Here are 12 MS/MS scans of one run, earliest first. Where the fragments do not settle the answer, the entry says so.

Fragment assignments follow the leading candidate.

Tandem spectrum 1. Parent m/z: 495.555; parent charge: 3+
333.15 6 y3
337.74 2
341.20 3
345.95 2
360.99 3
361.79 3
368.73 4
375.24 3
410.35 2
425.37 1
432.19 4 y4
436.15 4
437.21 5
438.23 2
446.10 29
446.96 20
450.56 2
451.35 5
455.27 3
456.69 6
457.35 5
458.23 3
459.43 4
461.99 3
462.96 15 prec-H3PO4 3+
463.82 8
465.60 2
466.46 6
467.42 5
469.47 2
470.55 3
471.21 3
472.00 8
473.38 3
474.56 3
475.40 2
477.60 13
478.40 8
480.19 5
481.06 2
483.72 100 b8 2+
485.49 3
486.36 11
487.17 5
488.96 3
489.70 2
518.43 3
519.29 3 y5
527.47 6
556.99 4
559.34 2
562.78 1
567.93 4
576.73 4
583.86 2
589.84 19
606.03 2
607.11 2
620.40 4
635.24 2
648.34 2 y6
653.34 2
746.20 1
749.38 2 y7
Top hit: RNSNPS[+79.9663]TESVSAR
Chance of being right: 80%
Other possibilities: RNS[+79.9663]NPSTESVSAR (15%)
The fragments leave the site open.
Protein's organism: Mus musculus
Observed mass: 1483.643 Da

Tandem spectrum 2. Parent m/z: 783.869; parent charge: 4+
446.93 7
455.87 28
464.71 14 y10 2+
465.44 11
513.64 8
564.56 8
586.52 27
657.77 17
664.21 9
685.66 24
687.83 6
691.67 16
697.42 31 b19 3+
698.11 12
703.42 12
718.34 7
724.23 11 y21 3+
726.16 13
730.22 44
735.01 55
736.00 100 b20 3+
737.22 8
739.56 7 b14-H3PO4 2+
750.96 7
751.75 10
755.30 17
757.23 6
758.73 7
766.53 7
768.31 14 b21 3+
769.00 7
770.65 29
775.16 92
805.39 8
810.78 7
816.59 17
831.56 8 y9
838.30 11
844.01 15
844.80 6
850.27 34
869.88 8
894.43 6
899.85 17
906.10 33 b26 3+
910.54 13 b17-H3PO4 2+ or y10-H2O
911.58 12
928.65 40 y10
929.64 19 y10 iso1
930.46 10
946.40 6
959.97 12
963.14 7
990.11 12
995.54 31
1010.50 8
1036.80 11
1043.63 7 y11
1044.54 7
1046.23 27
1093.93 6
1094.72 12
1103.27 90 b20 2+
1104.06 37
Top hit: NLVSHTHSSTS[+79.9663]TKDLQTATDPSGTPAPSSK
Chance of being right: 20%
Other possibilities: NLVSHTHSS[+79.9663]TSTKDLQTATDPSGTPAPSSK (15%); NLVS[+79.9663]HTHSSTSTKDLQTATDPSGTPAPSSK (15%); NLVSHTHS[+79.9663]STSTKDLQTATDPSGTPAPSSK (15%)
The fragments leave the site open.
Observed mass: 3131.447 Da

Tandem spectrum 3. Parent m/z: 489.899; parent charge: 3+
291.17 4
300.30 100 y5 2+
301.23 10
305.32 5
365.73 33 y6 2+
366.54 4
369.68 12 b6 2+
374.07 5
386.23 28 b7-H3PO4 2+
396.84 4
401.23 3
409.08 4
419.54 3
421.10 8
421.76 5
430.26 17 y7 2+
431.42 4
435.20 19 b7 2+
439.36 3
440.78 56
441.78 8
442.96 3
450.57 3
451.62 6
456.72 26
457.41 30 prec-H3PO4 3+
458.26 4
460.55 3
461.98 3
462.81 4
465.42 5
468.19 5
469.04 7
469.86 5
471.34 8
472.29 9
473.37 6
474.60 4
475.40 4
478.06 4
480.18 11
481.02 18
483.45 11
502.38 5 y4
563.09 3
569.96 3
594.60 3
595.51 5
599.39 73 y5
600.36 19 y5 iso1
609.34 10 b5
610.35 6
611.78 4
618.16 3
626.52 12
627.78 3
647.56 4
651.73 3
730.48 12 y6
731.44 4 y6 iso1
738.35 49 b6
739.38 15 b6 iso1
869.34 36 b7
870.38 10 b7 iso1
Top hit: RAS[+79.9663]TIEMPQQAR
Chance of being right: 70%
Other possibilities: RAST[+79.9663]IEMPQQAR (25%)
The fragments leave the site open.
Protein's organism: Mus musculus
Observed mass: 1466.675 Da

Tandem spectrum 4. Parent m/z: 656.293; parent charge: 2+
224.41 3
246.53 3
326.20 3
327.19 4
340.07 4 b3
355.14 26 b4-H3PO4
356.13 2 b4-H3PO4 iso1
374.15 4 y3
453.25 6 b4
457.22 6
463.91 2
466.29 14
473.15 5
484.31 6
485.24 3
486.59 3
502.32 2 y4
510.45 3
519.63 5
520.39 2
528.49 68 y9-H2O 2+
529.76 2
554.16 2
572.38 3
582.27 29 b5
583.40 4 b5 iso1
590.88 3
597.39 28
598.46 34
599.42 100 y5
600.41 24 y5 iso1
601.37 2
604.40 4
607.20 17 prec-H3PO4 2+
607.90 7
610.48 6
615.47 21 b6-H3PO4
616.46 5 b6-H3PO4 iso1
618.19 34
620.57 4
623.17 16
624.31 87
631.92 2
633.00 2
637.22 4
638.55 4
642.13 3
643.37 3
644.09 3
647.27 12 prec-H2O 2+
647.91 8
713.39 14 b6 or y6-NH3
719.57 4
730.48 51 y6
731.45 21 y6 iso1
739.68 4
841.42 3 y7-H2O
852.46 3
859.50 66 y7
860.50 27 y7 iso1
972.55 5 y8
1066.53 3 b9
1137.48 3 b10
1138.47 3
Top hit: AS[+79.9663]TIEMPQQAR
Chance of being right: 75%
Other possibilities: AST[+79.9663]IEMPQQAR (25%)
The fragments leave the site open.
Protein's organism: Mus musculus
Observed mass: 1310.571 Da

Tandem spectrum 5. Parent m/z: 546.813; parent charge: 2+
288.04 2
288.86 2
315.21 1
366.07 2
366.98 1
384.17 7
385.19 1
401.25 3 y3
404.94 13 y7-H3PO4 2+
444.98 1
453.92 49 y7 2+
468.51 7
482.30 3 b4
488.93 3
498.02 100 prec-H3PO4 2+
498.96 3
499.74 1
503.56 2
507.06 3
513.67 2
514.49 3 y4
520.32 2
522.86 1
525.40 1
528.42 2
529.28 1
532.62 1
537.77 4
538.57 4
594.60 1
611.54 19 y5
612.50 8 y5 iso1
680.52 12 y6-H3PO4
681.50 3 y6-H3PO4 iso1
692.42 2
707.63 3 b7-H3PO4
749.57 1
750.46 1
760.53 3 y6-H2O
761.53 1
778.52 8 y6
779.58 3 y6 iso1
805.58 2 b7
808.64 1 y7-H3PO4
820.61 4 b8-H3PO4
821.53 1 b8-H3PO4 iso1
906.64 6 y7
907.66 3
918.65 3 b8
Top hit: SVKS[+79.9663]PLLIR
Chance of being right: 99%
Modifications: phosphorylation on S4
Calculated monoisotopic mass: 1091.6104 Da
Intensity explained: 80%
Protein's organism: Mus musculus
Observed mass: 1091.611 Da
Residues the ladder does not order: S1-V2

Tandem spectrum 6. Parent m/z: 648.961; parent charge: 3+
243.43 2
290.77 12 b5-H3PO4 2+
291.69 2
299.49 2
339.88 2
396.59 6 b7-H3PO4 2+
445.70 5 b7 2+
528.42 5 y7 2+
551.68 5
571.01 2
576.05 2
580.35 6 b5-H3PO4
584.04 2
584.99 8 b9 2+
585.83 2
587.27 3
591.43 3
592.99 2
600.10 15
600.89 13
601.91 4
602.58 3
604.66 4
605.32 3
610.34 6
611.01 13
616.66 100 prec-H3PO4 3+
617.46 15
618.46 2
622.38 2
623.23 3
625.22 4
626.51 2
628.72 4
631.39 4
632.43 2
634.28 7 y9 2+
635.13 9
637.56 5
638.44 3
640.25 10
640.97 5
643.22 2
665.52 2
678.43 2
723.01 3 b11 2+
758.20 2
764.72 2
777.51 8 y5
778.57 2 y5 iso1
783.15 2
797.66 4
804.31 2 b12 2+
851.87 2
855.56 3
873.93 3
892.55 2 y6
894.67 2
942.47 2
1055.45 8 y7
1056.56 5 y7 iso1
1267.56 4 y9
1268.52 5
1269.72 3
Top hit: RRTPS[+79.9663]PDYDLYYYR
Chance of being right: 95%
Modifications: phosphorylation on S5
Calculated monoisotopic mass: 1943.8567 Da
Intensity explained: 49%
Protein's organism: Mus musculus
Observed mass: 1943.861 Da
Residues the ladder does not order: R1-S5, P6-D7, L10-Y11, Y13-R14

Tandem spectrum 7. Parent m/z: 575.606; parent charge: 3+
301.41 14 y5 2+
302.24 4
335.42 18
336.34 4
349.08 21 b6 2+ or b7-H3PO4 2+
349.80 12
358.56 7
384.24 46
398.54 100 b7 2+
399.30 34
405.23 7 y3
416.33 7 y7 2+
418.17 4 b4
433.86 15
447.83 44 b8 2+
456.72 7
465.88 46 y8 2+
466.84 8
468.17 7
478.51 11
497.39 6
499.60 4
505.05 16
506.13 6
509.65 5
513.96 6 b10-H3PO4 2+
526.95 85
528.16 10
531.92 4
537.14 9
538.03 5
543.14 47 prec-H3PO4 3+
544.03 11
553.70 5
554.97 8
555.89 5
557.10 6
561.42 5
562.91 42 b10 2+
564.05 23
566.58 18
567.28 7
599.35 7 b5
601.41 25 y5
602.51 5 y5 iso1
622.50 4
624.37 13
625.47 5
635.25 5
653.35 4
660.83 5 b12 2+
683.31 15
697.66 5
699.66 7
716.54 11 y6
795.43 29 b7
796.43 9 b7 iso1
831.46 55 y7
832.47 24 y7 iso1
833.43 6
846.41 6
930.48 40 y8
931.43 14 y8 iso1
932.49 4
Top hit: GRGFT[+79.9663]PVVDDPVTER
Chance of being right: 99%
Modifications: phosphorylation on T5
Calculated monoisotopic mass: 1723.7931 Da
Intensity explained: 54%
Protein's organism: Mus musculus
Observed mass: 1723.796 Da
Residues the ladder does not order: G1-F4, P6-V7, P11-V12, T13-R15

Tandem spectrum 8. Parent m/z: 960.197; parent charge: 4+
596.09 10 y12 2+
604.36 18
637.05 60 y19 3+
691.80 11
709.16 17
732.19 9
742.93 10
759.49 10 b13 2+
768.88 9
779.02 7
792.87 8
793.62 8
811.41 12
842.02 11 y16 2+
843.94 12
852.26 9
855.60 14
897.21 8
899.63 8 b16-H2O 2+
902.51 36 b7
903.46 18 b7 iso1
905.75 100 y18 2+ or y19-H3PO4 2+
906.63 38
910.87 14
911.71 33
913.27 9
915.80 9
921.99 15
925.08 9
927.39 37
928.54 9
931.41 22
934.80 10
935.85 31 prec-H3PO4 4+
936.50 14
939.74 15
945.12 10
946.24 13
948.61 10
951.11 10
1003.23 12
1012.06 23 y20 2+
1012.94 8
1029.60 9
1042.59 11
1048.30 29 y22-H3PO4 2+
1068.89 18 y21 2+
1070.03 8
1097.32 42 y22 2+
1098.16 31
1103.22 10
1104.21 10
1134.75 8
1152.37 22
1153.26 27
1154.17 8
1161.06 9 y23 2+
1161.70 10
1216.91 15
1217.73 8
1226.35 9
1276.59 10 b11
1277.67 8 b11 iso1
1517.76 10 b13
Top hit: DWRDETVGTTDLQQGIDPGAVS[+79.9663]PEPGKDHAAQGPGR
Chance of being right: 90%
Modifications: phosphorylation on S22
Calculated monoisotopic mass: 3836.7391 Da
Intensity explained: 41%
Protein's organism: Mus musculus
Observed mass: 3836.759 Da
Residues the ladder does not order: D1-V7, G8-D11, L12-Q13, P18-A20, V21-E24, P25-R36

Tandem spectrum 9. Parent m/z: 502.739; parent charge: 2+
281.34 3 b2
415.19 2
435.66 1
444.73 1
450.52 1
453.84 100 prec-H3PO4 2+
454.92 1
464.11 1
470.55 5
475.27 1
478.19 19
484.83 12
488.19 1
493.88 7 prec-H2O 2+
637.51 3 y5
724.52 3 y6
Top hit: S[+79.9663]LSTELFK
Chance of being right: 40%
Other possibilities: S[+79.9663]LSTEIFK (40%)
These differ only by I and L, which have the same mass.
Observed mass: 1003.463 Da

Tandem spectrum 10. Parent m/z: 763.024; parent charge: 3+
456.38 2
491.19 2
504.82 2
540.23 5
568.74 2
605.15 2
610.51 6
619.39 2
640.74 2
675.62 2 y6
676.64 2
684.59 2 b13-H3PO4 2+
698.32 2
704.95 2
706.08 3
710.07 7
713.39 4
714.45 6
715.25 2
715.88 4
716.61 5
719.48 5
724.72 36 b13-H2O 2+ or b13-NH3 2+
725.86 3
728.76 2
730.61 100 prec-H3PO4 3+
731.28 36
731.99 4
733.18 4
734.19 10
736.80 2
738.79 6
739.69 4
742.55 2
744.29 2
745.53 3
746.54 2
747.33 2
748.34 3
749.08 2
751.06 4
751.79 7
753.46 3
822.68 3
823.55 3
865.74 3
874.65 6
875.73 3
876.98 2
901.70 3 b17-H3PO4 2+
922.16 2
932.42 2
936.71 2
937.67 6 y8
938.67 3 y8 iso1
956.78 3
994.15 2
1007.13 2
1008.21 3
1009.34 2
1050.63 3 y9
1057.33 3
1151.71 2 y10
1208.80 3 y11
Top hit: RTSDS[+79.9663]HEDAGTLDFSSLLKK
Chance of being right: 60%
Other possibilities: RTS[+79.9663]DSHEDAGTLDFSSLLKK (25%); RT[+79.9663]SDSHEDAGTLDFSSLLKK (15%)
The fragments leave the site open.
Protein's organism: Mus musculus
Observed mass: 2286.050 Da

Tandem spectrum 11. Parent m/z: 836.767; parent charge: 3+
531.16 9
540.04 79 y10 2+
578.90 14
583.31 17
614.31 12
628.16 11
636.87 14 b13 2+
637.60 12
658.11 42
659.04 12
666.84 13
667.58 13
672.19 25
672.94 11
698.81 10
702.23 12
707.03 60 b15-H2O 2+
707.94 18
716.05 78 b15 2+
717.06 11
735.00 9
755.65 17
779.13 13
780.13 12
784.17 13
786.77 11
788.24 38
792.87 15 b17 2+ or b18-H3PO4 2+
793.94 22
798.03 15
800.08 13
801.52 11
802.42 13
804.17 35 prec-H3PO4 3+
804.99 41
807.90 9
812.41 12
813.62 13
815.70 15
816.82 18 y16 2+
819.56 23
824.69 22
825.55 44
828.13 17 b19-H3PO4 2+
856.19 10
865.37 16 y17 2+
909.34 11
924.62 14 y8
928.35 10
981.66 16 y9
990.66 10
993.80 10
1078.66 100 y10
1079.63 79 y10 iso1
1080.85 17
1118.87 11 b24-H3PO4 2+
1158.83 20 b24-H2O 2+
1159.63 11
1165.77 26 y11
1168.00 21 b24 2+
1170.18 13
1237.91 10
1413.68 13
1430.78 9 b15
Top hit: GSGRSS[+79.9663]PAPNPALASPGPAQLQLVR
Chance of being right: 65%
Other possibilities: GSGRS[+79.9663]SPAPNPALASPGPAQLQLVR (15%); GS[+79.9663]GRSSPAPNPALASPGPAQLQLVR (15%)
The fragments leave the site open.
Protein's organism: Mus musculus
Observed mass: 2507.279 Da

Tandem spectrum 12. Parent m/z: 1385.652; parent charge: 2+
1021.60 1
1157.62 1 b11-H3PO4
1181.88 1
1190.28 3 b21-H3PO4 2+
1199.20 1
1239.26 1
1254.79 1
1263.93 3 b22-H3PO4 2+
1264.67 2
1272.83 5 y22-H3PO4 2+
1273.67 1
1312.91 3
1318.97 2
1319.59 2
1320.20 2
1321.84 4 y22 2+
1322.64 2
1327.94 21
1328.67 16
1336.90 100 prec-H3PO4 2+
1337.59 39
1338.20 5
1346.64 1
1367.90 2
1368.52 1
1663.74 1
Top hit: KRIEGGSS[+79.9663]NVFSMFEQTQIQEFK
Chance of being right: 20%
Other possibilities: KRIEGGS[+79.9663]SNVFSMFEQTQIQEFK (20%); KRIEGGSSNVFS[+79.9663]MFEQTQIQEFK (15%)
The fragments leave the site open.
Observed mass: 2769.289 Da

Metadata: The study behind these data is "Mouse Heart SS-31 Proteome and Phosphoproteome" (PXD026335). The material is from Mus musculus. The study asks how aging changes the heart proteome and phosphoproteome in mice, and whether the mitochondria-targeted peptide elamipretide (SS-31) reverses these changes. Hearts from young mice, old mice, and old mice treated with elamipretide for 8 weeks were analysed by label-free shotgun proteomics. Hearts ground in liquid nitrogen, lysed in 8 M urea, reduced, alkylated and trypsin-digested, then desalted on tC18. Phosphopeptides enriched by Fe-IMAC; nanoLC C18 90 min gradient on an Orbitrap Velos, top-20 CID data-dependent acquisition. Experimental condition: material: heart; extract: phosphopeptide enrichment (Fe-IMAC); method: LTQ Orbitrap Velos, CID ion trap MS/MS. Digestion enzyme: trypsin. Fragmented by CID. The fragment scans are low resolution (about ±0.5 m/z).